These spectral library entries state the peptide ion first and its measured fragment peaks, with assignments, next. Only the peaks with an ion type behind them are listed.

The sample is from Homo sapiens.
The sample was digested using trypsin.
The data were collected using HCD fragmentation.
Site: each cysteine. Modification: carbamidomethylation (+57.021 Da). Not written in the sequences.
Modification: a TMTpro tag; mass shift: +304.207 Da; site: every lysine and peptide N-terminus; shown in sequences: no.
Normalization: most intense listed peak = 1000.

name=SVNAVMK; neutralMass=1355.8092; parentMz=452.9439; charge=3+
305.215 (int. 222) (intact tag)
364.252 (int. 22) (a(1))
392.247 (int. 284) (b(1))
451.320 (int. 545) (y(1))
463.320 (int. 44) (a(2))
473.305 (int. 36) (b(2)-H2O)
491.315 (int. 322) (b(2))
577.363 (int. 76) (a(3))
582.360 (int. 755) (y(2))
605.357 (int. 1000) (b(3))
648.400 (int. 201) (a(4))
676.394 (int. 705) (b(4))
681.429 (int. 60) (y(3))
747.468 (int. 26) (a(5))
775.463 (int. 62) (b(5))
Assignment confidence: high, 99%